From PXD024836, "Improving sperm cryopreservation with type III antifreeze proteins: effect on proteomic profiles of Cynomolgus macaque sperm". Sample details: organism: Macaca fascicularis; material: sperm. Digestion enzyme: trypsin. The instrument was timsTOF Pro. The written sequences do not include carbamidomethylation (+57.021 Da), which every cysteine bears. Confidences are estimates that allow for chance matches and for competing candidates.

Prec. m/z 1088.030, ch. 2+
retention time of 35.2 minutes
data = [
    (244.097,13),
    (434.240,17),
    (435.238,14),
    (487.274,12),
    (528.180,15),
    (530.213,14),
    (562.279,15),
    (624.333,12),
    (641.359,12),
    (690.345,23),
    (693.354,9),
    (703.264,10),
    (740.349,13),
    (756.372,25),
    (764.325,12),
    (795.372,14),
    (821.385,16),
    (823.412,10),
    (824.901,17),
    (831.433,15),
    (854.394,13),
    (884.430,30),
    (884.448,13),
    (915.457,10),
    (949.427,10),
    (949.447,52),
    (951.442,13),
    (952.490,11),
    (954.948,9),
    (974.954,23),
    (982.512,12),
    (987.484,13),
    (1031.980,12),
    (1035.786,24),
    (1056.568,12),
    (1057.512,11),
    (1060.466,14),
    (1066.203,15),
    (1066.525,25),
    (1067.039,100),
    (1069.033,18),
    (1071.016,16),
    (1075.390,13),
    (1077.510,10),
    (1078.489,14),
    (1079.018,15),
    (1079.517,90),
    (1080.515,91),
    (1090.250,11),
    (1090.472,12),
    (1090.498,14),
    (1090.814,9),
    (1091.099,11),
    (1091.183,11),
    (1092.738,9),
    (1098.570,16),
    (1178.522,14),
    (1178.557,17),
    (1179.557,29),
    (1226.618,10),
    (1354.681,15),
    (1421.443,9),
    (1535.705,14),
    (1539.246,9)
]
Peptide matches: not identified